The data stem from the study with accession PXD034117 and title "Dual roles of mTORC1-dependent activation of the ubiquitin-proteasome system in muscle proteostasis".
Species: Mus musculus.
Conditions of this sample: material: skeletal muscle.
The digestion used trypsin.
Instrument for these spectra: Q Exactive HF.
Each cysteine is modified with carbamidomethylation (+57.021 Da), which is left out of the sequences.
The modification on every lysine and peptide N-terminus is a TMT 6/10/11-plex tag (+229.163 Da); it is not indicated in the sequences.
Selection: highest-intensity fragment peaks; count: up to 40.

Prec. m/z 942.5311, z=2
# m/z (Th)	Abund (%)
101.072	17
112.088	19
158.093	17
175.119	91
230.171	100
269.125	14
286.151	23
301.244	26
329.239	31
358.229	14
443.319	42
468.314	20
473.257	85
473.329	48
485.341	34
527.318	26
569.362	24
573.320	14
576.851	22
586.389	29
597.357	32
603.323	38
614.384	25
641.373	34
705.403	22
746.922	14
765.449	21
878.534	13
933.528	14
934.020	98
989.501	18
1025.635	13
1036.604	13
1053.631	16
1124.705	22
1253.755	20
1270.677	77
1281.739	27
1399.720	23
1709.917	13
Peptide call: VREPAISAVEQTAQR [99%]
PTMs: only the fixed ones
Monoisotopic mass: 1883.0428 Da
Share of listed intensity explained: 76%
Bond coverage: 9 of 14
Source protein: Titin (Ttn, A2ASS6)
Marked peaks: 175.119 y1 | 603.323 y5 | 989.501 y9 | 1270.677 y12 | 1399.720 y13 | 329.239 b1 | 485.341 b2 | 614.384 b3 | 1053.631 b8 | 527.318 b8++ | 576.851 b9++ | 1281.739 b10 | 641.373 b10++ | 705.403 b11++ | 158.093 y1-NH3 | 286.151 y2-NH3 | 468.314 b2-NH3 | 597.357 b3-NH3 | 765.449 b5-NH3 | 878.534 b6-NH3 | 1036.604 b8-NH3 | 746.922 b12-H2O++ | 301.244 a1 | 586.389 a3 | 1025.635 a8 | 933.528 p-H2O++ | 934.020 p-NH3++ | 101.072 Q immonium | 112.088 R-NH3 immonium | 230.171 whole tag